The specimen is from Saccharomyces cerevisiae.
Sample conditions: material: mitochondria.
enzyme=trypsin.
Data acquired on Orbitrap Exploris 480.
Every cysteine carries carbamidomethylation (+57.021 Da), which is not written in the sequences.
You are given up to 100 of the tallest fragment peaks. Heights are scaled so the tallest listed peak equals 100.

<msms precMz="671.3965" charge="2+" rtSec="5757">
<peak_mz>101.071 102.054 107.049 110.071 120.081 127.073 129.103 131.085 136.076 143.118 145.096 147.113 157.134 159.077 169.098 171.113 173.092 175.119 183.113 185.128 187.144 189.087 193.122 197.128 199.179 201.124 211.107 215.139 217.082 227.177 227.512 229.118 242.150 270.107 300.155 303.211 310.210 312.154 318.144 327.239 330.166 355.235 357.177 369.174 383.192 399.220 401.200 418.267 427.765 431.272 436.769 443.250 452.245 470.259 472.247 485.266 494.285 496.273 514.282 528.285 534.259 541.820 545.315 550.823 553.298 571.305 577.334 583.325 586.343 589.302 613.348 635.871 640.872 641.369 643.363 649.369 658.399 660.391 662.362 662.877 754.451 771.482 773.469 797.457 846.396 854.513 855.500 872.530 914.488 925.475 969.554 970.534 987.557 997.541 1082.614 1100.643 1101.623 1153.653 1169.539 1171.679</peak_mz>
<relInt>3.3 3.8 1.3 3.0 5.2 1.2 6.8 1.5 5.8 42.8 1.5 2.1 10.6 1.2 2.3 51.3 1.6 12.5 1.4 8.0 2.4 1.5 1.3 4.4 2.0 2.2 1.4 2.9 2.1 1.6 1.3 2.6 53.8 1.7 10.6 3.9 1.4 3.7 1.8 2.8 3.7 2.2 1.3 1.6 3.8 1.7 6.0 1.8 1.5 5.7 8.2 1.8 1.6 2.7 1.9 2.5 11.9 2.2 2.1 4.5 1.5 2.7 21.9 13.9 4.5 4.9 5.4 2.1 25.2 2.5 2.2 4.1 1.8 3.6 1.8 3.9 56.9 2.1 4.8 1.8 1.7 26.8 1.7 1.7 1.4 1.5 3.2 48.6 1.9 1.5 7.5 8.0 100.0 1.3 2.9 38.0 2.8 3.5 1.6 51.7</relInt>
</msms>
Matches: {"AVALDTILNQKR": "secure"}
Mods: none
Calculated monoisotopic mass: 1340.7776 Da
Precursor mass error: +0.6 ppm
Intensity explained: 87%
Backbone bonds with an ion: 11 of 11
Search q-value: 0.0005
Protein's organism: Saccharomyces cerevisiae
Precursor neutral mass: 1340.778 Da
Cleavage: one end was not made by the enzyme
Peak identities: 175.12 y1; 303.21 y2; 431.27 y3; 545.32 y4; 658.40 y5; 771.48 y6; 872.53 y7; 436.77 y7 2+; 987.56 y8; 494.29 y8 2+; 1100.64 y9; 550.82 y9 2+; 1171.68 y10; 586.34 y10 2+; 635.87 y11 2+; 171.11 b2; 242.15 b3; 355.24 b4; 470.26 b5; 571.31 b6; 528.29 y4-NH3; 641.37 y5-NH3; 754.45 y6-NH3; 854.51 y7-H2O; 855.50 y7-NH3; 427.77 y7-H2O 2+; 969.55 y8-H2O; 970.53 y8-NH3; 541.82 y9-H2O 2+; 577.33 y10-H2O 2+; 553.30 b6-H2O; 143.12 a2; 327.24 a4; 662.88 prec-NH3 2+; 157.13 int(AL-CO); 185.13 int(AL); 187.14 int(TI-CO); 189.09 int(DT-CO); 197.13 int(TI-H2O); 199.18 int(IL-CO); 201.12 int(LD-CO); 215.14 int(TI); 217.08 int(DT); 227.18 int(IL); 229.12 int(LD); 300.16 int(ALD); 312.15 int(LDT-H2O); 330.17 int(LDT); 399.22 int(VALD); 401.20 int(ALDT); 443.25 int(LDTI); 101.07 Imm-Q